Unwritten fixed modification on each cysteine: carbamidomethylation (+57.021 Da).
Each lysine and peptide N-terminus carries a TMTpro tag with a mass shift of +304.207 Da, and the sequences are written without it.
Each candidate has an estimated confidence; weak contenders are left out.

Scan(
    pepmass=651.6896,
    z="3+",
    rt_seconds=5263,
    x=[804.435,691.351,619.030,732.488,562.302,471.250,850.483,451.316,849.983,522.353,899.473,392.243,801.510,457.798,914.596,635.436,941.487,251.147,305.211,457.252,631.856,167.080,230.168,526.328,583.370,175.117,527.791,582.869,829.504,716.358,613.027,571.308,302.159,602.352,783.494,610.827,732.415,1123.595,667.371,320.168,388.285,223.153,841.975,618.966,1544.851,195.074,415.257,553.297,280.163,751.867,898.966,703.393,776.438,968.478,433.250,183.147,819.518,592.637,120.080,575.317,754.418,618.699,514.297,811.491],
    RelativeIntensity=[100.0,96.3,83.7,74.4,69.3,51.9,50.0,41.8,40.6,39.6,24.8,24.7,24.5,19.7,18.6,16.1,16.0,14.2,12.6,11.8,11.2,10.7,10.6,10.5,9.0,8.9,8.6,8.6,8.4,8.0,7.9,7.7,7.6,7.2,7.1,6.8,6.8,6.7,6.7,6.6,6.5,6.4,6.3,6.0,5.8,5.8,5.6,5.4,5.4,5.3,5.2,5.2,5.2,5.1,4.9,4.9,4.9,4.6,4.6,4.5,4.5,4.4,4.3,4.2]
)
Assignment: SPSDLHIS[Phospho]PLAK (prob. 0.99)
PTMs: phosphorylation on S8
Calculated monoisotopic mass: 1952.0629 Da
Matched intensity: 71%
Bond coverage: 9 of 11
Stretches of unproven order: P2-D4
Labelled peaks: 223.153 (int. LH-CO) | 251.147 (int. LH) | 305.211 (tag ion) | 392.243 (b1) | 451.316 (y1) | 457.798 (y6-H3PO4 2+) | 471.250 (b6 2+) | 522.353 (y2) | 526.328 (y7-H3PO4 2+) | 527.791 (b7 2+) | 562.302 (b8-H3PO4 2+) | 575.317 (y7 2+) | 582.869 (y8-H3PO4 2+) | 583.370 (y8-H3PO4 2+ isotope) | 610.827 (b9-H3PO4 2+) | 619.030 (prec-H3PO4 3+) | 631.856 (y8 2+) | 635.436 (y3) | 667.371 (b10-H3PO4 2+) | 691.351 (b4) | 716.358 (b10 2+) | 732.488 (y4) | 776.438 (a5) | 801.510 (y5-H3PO4) | 804.435 (b5) | 914.596 (y6-H3PO4) | 941.487 (b6) | 1123.595 (b8-H3PO4)

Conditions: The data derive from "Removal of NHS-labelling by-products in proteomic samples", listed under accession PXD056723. Species in the dataset: Homo sapiens and Bos taurus. Conditions of this sample: strain: Expi293; material: cell line tryptic peptides; treatment: pooled quench conditions; extract: phosphopeptide enriched (Zr IMAC); pooled channels: Tris, hydroxylamine, methylamine quench. Protein cleavage by trypsin. Spectra were recorded on Orbitrap Ascend using HCD fragmentation.